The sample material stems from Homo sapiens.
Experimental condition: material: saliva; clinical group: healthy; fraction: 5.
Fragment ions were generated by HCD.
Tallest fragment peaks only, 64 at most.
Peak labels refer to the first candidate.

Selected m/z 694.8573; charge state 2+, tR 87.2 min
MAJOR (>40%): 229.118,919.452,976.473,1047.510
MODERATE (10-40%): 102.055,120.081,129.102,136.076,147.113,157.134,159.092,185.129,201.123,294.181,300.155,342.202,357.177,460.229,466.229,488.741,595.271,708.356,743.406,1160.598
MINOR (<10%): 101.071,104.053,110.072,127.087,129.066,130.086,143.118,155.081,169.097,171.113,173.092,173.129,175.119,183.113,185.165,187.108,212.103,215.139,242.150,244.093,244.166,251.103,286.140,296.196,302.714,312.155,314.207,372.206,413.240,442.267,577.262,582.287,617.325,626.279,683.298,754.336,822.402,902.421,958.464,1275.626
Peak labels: y1 at 147.113, y2 at 294.181, y4 at 466.229, y5 at 595.271, y6 at 708.356, y7 at 822.402, y8 at 919.452, y8++ at 460.229, y9 at 976.473, y9++ at 488.741, y10 at 1047.510, y11 at 1160.598, y12 at 1275.626, b2 at 229.118, b3 at 342.202, b4 at 413.240, y1-H2O at 129.102, y1-NH3 at 130.086, y5-H2O at 577.262, y8-NH3 at 902.421, y9-H2O at 958.464, a2 at 201.123, a3 at 314.207, AG-CO internal at 101.071, GP-CO internal at 127.087, AG internal at 129.066, GP internal at 155.081, IA-CO internal at 157.134, IA internal at 185.129, PN internal at 212.103, IAG internal at 242.150, DIA internal at 300.155, NLE internal at 357.177, PNLEGD internal at 626.279, immonium E at 102.055, immonium F at 120.081
Putative peptide: LDIAGPNLEGDFK (0.99)
Molecular formula: C62H97N15O21
From protein: Neuroblast differentiation-associated protein AHNAK (AHNAK, Q09666)
Protein positions: 3433-3445
Organism: Homo sapiens
Precursor neutral mass: 1387.700 Da